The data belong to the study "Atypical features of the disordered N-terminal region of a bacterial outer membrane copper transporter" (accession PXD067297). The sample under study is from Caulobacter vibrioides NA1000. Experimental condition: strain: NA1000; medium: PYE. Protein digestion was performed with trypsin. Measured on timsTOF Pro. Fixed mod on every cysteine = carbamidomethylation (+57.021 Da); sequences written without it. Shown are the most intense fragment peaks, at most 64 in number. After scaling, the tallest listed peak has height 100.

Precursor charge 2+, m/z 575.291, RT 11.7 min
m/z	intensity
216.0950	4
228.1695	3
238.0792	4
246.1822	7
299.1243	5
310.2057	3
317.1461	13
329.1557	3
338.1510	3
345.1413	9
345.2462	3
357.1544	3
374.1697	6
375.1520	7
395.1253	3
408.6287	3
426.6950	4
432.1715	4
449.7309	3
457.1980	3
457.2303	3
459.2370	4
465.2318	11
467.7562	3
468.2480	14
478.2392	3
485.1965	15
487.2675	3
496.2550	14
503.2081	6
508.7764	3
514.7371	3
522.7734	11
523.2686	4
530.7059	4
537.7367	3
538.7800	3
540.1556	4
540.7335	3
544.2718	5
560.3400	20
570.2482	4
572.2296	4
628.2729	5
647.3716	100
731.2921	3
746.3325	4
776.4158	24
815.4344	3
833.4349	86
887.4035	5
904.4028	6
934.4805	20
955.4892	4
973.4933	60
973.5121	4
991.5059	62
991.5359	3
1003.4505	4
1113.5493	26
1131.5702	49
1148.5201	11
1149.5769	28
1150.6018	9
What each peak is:
  246.1822 y2
  345.2462 y3
  560.3400 y6
  647.3716 y7
  776.4158 y8
  833.4349 y9
  934.4805 y10
  991.5059 y11
  496.2550 y11++
  216.0950 b3
  317.1461 b4
  374.1697 b5
  503.2081 b6
  904.4028 b11
  228.1695 y2-H2O
  815.4344 y9-H2O
  459.2370 y10-NH3++
  973.4933 y11-H2O
  522.7734 y12-H2O++
  523.2686 y12-NH3++
  485.1965 b6-H2O
  572.2296 b7-H2O
  1149.5769 precursor
  345.1413 internal GTGE
  375.1520 internal TGES
Call: SAGTGESGTGVVK
Probability correct: 0.99
PTMs: none; From protein: Cold shock protein (cspC, D9HP82); Location: 102-114; Neutral mass: 1148.567 Da; Peptide ends: one end was not made by the enzyme